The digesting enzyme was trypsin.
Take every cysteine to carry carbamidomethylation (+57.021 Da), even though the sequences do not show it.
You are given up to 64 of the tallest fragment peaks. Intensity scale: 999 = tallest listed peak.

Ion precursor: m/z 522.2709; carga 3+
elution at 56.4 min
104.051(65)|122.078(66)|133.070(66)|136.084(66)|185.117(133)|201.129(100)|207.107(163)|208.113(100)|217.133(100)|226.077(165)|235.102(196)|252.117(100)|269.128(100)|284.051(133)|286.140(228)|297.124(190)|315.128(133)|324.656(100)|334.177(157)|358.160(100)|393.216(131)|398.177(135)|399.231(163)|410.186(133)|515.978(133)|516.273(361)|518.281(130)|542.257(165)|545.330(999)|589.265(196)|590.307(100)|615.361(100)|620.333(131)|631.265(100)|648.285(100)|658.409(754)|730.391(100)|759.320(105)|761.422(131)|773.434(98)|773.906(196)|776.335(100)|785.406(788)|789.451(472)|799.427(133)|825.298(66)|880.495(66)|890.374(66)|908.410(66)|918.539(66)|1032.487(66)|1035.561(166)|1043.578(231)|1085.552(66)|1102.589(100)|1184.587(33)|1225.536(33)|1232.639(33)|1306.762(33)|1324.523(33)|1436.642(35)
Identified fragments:
m/z 545.330: y5
m/z 658.409: y6 +L
m/z 789.451: y7 +M
m/z 516.273: y9^2 +NQ
m/z 1102.589: y10 +A
m/z 334.177: b3 +AYV
m/z 1085.552: y10-NH3
m/z 631.265: b6-NH3
m/z 759.320: b7-NH3
m/z 890.374: b8-NH3
m/z 286.140: internal LGD
m/z 315.128: internal EAN
m/z 104.051: Imm-M
Match: AYVEANQMLGDLIK (0.90)
PTMs: none | Formula: C69H113N17O22S | Calculated monoisotopic mass: 1563.7967 Da | Precursor error: -3.7 ppm | Matched intensity: 38% | Bonds covered: 6 of 13 | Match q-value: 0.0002 | Precursor neutral mass: 1563.791 Da | Residues the ladder does not order: A1-V3, N6-Q7, G10-K14